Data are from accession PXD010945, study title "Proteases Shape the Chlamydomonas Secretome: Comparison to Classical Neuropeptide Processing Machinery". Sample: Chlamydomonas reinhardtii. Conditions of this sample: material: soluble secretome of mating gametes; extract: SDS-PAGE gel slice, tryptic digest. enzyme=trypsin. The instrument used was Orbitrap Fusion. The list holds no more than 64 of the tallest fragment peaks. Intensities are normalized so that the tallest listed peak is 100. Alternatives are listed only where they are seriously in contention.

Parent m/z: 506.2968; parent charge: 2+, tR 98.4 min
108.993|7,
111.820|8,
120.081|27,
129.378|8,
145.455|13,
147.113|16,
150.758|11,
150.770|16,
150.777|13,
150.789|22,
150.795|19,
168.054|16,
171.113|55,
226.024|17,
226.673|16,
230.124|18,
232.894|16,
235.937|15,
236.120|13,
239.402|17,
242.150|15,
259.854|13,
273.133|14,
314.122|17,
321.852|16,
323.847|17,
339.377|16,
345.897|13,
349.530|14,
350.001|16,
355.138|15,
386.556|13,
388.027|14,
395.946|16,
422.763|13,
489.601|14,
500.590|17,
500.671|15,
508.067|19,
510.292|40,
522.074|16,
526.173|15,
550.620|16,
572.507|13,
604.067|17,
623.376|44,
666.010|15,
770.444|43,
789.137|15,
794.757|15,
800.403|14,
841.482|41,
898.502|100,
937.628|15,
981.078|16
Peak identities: F immonium at 120.08, y1 at 147.11, b2 at 171.11, b3 at 242.15, y4 at 510.29, y5 at 623.38, y6 at 770.44, y7 at 841.48, y8 at 898.50
Top candidate: LGAFLSYIK
Chance of being right: 0.99
Mods: none | Explained intensity: 36% | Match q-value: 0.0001 | From protein: RRM domain-containing protein (CHLRE_12g546700v5, A0A2K3D6H8) | Species: Chlamydomonas reinhardtii | Precursor neutral mass: 1010.579 Da | Residues the ladder does not order: S6-I8